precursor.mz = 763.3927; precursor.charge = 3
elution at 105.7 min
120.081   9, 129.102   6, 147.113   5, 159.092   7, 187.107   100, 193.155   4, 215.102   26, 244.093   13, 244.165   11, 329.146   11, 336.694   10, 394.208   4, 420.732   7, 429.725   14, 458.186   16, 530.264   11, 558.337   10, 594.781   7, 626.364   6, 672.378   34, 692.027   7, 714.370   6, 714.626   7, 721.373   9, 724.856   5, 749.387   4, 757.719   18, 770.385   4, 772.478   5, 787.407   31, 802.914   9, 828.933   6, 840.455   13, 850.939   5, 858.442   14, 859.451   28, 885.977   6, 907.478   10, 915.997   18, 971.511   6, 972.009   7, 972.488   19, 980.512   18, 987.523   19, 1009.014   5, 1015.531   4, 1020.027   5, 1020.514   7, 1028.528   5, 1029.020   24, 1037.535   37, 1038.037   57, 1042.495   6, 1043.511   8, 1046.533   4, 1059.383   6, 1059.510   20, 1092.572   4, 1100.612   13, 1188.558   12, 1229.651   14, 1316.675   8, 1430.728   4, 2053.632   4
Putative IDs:
1) DVNELLRFIESNADNGRTPK, probability 99%
Mods: none
Molecular formula: C97H158N30O34
Monoisotopic mass: 2287.1557 Da
Precursor error: +0.3 ppm
Bond coverage: 16 of 19
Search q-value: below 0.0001
Measured neutral mass: 2287.156 Da
Residues the ladder does not order: D1-V2, G16-T18
Annotation:
m/z 187.11: a2
m/z 1038.04: y18++ 13C
m/z 1037.54: y18++
m/z 672.38: y6
m/z 787.41: y7
m/z 859.45: y15++
m/z 215.10: b2
m/z 1029.02: y18-NH3++
m/z 1059.51: y10
m/z 987.52: b8
m/z 972.49: y9
m/z 757.72: precursor-NH3+++
m/z 980.51: y17++
m/z 916.00: y16++
m/z 458.19: b4
m/z 858.44: y8
m/z 429.73: y8++
m/z 1229.65: b10
m/z 1100.61: b9
m/z 244.09: int(NE)
m/z 840.46: b7
m/z 1188.56: y11
m/z 530.26: y10++
m/z 329.15: b3
m/z 244.17: y2
m/z 907.48: y16-NH3++
m/z 558.34: y5
m/z 336.69: y6++
m/z 802.91: y14++
m/z 120.08: imm. F
m/z 1316.68: b11
m/z 972.01: y17-NH3++
m/z 420.73: b7++
m/z 594.78: y11++
m/z 692.03: y18+++
m/z 129.10: y1-H2O
m/z 1042.50: y10-NH3
m/z 971.51: y17-H2O++
m/z 147.11: y1
m/z 1028.53: y18-H2O++
m/z 724.86: y13++
m/z 850.94: y15-NH3++
m/z 394.21: y7++
m/z 1430.73: b12
m/z 770.39: y7-NH3

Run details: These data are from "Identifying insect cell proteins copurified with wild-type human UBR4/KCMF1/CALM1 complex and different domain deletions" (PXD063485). Taxon: Trichoplusia ni. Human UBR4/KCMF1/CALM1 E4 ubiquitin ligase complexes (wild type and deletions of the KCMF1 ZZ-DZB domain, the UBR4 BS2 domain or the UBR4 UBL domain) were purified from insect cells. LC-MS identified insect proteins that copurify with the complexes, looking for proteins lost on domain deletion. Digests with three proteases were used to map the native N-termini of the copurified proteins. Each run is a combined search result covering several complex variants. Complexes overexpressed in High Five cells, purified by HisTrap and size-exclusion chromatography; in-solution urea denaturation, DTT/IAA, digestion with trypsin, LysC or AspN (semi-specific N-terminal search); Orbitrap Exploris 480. Recorded for this sample: strain: High Five cells; material: purified recombinant human UBR4/KCMF1/CALM1 complex with copurified insect proteins; extract: HisTrap affinity and size-exclusion purification. Digested with trypsin. Acquired on Orbitrap Exploris 480 with HCD.